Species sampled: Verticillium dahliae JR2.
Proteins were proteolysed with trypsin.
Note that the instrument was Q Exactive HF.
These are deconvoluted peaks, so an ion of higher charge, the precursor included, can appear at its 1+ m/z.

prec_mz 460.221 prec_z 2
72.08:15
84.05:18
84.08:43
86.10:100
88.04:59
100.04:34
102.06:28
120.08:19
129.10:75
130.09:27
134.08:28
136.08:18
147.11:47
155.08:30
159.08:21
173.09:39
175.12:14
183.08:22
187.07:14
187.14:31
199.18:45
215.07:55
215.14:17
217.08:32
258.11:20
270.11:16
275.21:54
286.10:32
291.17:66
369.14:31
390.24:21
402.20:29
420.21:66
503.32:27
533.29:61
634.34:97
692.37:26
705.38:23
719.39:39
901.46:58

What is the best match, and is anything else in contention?
[+42.0106]-GDATIEGSK
Assignment confidence: 99%

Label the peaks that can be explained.
84.05  E-H2O immonium
84.08  K-NH3 immonium
86.10  L/I immonium
88.04  D immonium
100.04  b1
102.06  E immonium
129.10  y1-H2O
130.09  y1-NH3
147.11  y1
155.08  int AT-H2O
173.09  int AT
187.07  a2
187.14  int TI-CO
215.07  b2
215.14  int TI
258.11  a3
286.10  b3
291.17  y3
369.14  b4-H2O
402.20  y4-H2O
420.21  y4
533.29  y5
634.34  y6
705.38  y7

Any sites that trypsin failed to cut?
None were missed.

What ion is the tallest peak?
Identity of m/z 86.10: L/I immonium - the immonium ion of leucine or isoleucine.

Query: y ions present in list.
y1, y3, y4, y5, y6 and y7.

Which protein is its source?
Large ribosomal subunit protein eL14 domain-containing protein (BJF96_g8771, A0A2J8E1S0), residues 2 to 10.